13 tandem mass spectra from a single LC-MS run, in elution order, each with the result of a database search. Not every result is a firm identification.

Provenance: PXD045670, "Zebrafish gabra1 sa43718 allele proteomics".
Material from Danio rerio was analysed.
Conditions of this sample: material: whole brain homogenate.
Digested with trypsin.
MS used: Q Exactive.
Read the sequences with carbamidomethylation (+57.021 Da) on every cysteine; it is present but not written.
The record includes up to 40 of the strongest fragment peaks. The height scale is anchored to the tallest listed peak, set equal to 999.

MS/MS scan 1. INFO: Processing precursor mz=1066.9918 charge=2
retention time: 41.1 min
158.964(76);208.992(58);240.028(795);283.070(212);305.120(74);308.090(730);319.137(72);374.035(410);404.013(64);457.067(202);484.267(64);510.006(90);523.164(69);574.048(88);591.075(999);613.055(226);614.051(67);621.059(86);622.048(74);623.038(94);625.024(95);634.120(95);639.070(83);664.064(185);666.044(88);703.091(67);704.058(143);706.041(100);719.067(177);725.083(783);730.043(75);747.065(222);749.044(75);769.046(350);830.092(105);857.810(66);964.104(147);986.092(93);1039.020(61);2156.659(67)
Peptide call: [-17.0265]-QLEDKMVQKLAEDVEMDE
How sure: possible, 60%
Marked peaks: 523.164 (y4)

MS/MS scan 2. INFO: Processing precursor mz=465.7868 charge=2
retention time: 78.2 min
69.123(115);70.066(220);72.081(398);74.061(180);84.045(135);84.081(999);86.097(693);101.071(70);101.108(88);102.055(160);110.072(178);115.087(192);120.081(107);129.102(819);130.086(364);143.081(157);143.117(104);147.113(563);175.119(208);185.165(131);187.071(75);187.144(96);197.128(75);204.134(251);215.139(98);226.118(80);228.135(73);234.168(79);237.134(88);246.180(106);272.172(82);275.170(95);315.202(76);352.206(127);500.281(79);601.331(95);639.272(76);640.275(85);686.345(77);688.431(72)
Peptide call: KNLEVTVK
How sure: probable, 90%
PTMs: none
Matched intensity: 61%
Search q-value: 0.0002
Order taken from the database: K1-N2, L3-T6
Marked peaks: 72.081 (immonium V); 74.061 (immonium T); 84.045 (immonium E-H2O); 84.081 (immonium K-NH3); 86.097 (immonium L/I); 101.108 (a1); 102.055 (immonium E); 129.102 (y1-H2O); 130.086 (y1-NH3); 147.113 (y1); 215.139 (y4-NH3²⁺); 226.118 (b2-NH3); 246.180 (y2); 688.431 (y6)

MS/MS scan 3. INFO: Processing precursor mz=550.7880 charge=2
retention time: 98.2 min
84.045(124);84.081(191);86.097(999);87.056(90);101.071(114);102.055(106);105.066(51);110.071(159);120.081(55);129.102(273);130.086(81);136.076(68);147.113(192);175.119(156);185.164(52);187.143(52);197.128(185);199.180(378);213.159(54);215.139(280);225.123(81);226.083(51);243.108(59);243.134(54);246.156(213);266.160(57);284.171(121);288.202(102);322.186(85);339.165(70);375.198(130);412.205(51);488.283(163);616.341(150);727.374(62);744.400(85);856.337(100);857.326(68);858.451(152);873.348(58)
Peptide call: ELNQQLEAR
How sure: confident, 99%
PTMs: none
Matched intensity: 53%
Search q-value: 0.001
Order taken from the database: E1-L2
Marked peaks: 84.045 (immonium E-H2O); 86.097 (immonium L/I); 87.056 (immonium N); 101.071 (immonium Q); 102.055 (a1); 175.119 (y1); 215.139 (a2); 225.123 (b2-H2O); 243.108 (internal-NQ); 243.134 (b2); 246.156 (y2); 339.165 (b3-H2O); 375.198 (y3); 488.283 (y4); 616.341 (y5); 727.374 (y6-NH3); 744.400 (y6)

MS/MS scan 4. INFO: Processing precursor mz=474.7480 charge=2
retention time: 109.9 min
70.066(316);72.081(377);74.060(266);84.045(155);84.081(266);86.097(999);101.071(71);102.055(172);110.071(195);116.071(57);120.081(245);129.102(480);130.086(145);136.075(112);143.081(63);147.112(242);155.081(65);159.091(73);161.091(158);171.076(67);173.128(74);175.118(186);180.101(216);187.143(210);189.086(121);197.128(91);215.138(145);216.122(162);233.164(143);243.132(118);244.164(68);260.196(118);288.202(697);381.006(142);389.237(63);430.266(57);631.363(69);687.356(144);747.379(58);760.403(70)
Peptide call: TSELEELK
How sure: confident, 99%
PTMs: none
Matched intensity: 45%
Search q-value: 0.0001
Order taken from the database: T1-S2, L4-E5
Marked peaks: 74.060 (a1); 84.045 (immonium E-H2O); 84.081 (immonium K-NH3); 86.097 (immonium L/I); 102.055 (immonium E); 129.102 (y1-H2O); 130.086 (y1-NH3); 147.112 (y1); 161.091 (a2); 171.076 (b2-H2O); 189.086 (b2); 260.196 (y2); 389.237 (y3); 631.363 (y5); 760.403 (y6)

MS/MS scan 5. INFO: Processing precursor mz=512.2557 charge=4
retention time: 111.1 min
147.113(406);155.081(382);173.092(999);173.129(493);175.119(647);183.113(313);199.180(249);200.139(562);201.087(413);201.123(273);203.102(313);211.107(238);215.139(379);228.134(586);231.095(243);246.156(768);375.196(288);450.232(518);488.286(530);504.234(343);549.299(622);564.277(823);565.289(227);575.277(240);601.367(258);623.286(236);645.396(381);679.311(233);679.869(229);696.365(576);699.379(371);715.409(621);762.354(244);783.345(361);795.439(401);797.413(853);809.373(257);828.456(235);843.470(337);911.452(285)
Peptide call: AETEEQHIQHQNILEAR
How sure: confident, 99%
PTMs: none
Matched intensity: 30%
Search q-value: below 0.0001
Order taken from the database: A1-E2, T3-Q6, H7-H10
Marked peaks: 173.092 (a2); 175.119 (y1); 201.087 (b2); 246.156 (y2); 375.196 (y3); 488.286 (y4); 601.367 (y5); 679.869 (y11²⁺); 715.409 (y6); 843.470 (y7)
Looks chimeric with: LNTFVTSSR (2+), giving 228.134 (b2); 450.232 (y4); 549.299 (y5); 696.365 (y6); 797.413 (y7); 911.452 (y8)

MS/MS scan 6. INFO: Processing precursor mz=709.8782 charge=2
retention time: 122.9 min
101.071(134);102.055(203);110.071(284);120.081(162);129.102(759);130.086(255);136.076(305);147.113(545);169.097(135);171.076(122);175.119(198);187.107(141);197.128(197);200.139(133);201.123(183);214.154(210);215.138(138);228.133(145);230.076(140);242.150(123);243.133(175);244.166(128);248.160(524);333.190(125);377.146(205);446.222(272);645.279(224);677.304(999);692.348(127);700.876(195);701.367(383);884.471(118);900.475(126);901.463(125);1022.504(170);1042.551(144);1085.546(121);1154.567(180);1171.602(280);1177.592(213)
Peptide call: QLSSLRDELETK
How sure: possible, 55%
Not ruled out: QISSLRDELETK, unlikely, 35%
The sequence fits with Ile and with Leu.
Marked peaks, assuming the first: 101.071 (a1); 102.055 (immonium E); 129.102 (y1-H2O); 130.086 (y1-NH3); 147.113 (y1); 214.154 (a2); 242.150 (b2); 248.160 (y2); 700.876 (prec-H2O²⁺); 701.367 (prec-NH3²⁺); 1042.551 (b9); 1154.567 (b10-NH3); 1171.602 (b10)

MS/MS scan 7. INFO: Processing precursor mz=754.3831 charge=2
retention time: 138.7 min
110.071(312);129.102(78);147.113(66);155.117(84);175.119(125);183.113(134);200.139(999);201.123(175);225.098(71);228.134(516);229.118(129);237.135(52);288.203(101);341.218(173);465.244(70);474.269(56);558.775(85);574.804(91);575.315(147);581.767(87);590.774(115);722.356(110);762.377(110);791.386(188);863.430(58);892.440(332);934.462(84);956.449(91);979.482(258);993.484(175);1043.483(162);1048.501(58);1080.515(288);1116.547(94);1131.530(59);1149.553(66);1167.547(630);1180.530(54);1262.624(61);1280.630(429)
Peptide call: NILSSTTSETGELR
How sure: confident, 99%
PTMs: none
Matched intensity: 65%
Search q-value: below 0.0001
Order taken from the database: N1-I2, S8-E9, G11-E12
Marked peaks: 175.119 (y1); 183.113 (internal-LS-H2O); 200.139 (a2); 201.123 (internal-LS); 228.134 (b2); 288.203 (y2); 341.218 (b3); 474.269 (y4); 575.315 (y5); 791.386 (y7); 892.440 (y8); 993.484 (y9); 1080.515 (y10); 1167.547 (y11); 1262.624 (y12-H2O); 1280.630 (y12)

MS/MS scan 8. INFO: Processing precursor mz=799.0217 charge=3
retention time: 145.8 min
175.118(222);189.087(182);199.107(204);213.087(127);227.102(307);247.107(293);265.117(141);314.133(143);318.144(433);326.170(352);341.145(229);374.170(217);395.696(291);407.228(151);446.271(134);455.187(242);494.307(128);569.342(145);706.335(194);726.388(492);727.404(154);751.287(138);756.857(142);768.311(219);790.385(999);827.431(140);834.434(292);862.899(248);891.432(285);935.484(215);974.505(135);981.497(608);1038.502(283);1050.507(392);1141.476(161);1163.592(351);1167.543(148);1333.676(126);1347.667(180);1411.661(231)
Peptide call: DTPENNPDTPFEFTPENM[+15.9949]KR
How sure: confident, 98%
PTMs: oxidation on M18
Matched intensity: 53%
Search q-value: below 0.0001
Order taken from the database: D1-P3, E4-N6, P10-F11, P15-K19
Marked peaks: 175.118 (y1); 189.087 (a2); 314.133 (b3); 341.145 (internal-PEN); 374.170 (internal-PFE); 395.696 (y6²⁺); 455.187 (internal-PENN); 706.335 (y11²⁺); 726.388 (y6-CH4SO); 751.287 (b7-NH3); 756.857 (y12²⁺); 768.311 (b7); 790.385 (y6); 827.431 (y7-CH4SO); 862.899 (y14²⁺); 891.432 (y7); 974.505 (y8-CH4SO); 1038.502 (y8); 1167.543 (y9); 1347.667 (y11-CH4SO); 1411.661 (y11)

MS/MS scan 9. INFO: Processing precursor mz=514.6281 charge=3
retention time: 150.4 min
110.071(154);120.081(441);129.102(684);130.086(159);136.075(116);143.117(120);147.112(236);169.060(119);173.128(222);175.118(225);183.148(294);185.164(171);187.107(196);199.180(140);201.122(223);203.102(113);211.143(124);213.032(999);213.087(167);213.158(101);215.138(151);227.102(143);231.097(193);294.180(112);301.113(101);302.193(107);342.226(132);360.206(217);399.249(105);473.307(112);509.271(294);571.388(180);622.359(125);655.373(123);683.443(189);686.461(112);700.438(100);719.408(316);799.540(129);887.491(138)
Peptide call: GQDIKIPAPISQFK
How sure: confident, 99%
PTMs: none
Matched intensity: 38%
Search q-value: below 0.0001
Order taken from the database: G1-D3, I4-I6, P7-A8, S11-Q12
Marked peaks: 120.081 (immonium F); 129.102 (y1-H2O); 130.086 (y1-NH3); 147.112 (y1); 169.060 (b2-NH3); 294.180 (y2); 301.113 (b3); 360.206 (y6²⁺); 509.271 (y4); 622.359 (y5); 655.373 (b6); 719.408 (y6); 887.491 (y8)

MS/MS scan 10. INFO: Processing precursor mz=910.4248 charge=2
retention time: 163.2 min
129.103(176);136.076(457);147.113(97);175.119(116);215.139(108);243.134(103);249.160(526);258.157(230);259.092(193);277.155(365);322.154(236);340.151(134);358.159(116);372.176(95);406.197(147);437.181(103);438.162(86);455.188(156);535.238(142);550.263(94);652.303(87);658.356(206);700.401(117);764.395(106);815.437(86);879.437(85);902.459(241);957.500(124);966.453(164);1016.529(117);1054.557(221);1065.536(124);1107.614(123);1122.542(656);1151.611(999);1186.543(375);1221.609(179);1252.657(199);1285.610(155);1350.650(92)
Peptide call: YLEEVGYSDTILDM[+15.9949]R
How sure: confident, 99%
PTMs: oxidation on M14
Matched intensity: 61%
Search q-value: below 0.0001
Order taken from the database: Y1-L2, G6-Y7, T10-I11
Marked peaks: 136.076 (immonium Y); 175.119 (y1); 249.160 (a2); 258.157 (y2-CH4SO); 277.155 (b2); 322.154 (y2); 340.151 (internal-EEV-H2O); 358.159 (internal-EEV); 372.176 (internal-LEE); 406.197 (b3); 437.181 (y3); 535.238 (b4); 550.263 (y4); 700.401 (y6-CH4SO); 764.395 (y6); 879.437 (y7); 902.459 (y8-CH4SO); 966.453 (y8); 1122.542 (y10-CH4SO); 1186.543 (y10); 1221.609 (y11-CH4SO); 1285.610 (y11); 1350.650 (y12-CH4SO)
Looks chimeric with: DGPNALTPPPTTPEWVK (2+), giving 147.113 (y1); 455.188 (b5); 658.356 (y5); 957.500 (y8); 1054.557 (y9); 1151.611 (y10); 1252.657 (y11)

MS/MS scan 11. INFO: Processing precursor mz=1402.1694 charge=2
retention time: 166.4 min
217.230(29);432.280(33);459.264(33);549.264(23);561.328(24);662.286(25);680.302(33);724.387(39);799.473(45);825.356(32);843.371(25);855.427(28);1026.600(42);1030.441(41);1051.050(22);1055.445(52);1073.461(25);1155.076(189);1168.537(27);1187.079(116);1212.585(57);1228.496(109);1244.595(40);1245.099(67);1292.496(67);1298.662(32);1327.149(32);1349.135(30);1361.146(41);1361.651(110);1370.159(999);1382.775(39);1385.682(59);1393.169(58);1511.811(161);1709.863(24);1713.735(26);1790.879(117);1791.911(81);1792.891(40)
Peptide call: VTDDARENEM[+15.9949]DENLEQVGGIIGNLR
How sure: probable, 90%
PTMs: oxidation on M10
Matched intensity: 68%
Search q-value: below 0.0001
Order taken from the database: V1-D3, A5-E9, M10-D11, N13-E15, Q16-V17, G18-I21, G22-R25
Marked peaks: 459.264 (y4); 799.473 (y8); 1026.600 (y10); 1030.441 (b9); 1155.076 (y21-CH4SO²⁺); 1187.079 (y21²⁺); 1212.585 (y22-CH4SO²⁺); 1228.496 (b11-CH4SO); 1244.595 (y22²⁺); 1245.099 (y22²⁺+i); 1292.496 (b11); 1370.159 (prec-CH4SO²⁺); 1382.775 (y13); 1393.169 (prec-H2O²⁺); 1511.811 (y14); 1709.863 (y16-CH4SO)

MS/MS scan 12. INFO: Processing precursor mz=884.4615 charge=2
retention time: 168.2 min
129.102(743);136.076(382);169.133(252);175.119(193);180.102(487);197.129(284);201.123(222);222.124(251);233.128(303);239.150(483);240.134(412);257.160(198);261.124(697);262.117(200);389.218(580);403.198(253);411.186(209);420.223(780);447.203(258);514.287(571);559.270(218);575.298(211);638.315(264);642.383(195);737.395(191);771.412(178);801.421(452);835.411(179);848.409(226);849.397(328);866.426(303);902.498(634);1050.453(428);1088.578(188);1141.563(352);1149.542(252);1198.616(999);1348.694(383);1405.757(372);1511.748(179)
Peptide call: QKYPYWPYKPVADL
How sure: probable, 90%
PTMs: none
Matched intensity: 47%
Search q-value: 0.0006
Order taken from the database: Q1-K2, P4-Y5, P7-Y8, P10-L14
Marked peaks: 136.076 (immonium Y); 239.150 (b2-H2O); 240.134 (b2-NH3); 257.160 (b2); 389.218 (internal-KYP); 403.198 (b3-NH3); 420.223 (b3); 447.203 (internal-PYW); 514.287 (y5); 575.298 (internal-WPYK); 642.383 (y6); 835.411 (internal-PYWPYK); 848.409 (b6-H2O); 849.397 (b6-NH3); 866.426 (b6); 902.498 (y8); 1088.578 (y9); 1348.694 (y11); 1511.748 (y12)

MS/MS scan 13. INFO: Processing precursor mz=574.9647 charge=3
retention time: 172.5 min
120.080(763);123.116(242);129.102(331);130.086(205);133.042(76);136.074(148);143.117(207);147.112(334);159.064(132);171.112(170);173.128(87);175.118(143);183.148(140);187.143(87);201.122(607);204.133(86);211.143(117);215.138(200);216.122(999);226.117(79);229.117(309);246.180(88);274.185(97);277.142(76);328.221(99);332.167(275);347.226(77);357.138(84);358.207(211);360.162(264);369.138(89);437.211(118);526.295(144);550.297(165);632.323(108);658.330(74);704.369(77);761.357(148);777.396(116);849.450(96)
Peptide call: DALHLLEGLEEQEVK
How sure: probable, 90%
PTMs: none
Matched intensity: 20%
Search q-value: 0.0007
Order taken from the database: D1-H4, L6-G8, E11-E13
Marked peaks: 129.102 (y1-H2O); 130.086 (y1-NH3); 147.112 (y1); 246.180 (y2); 437.211 (b4); 550.297 (b5); 632.323 (y5); 761.357 (y6); 849.450 (b8)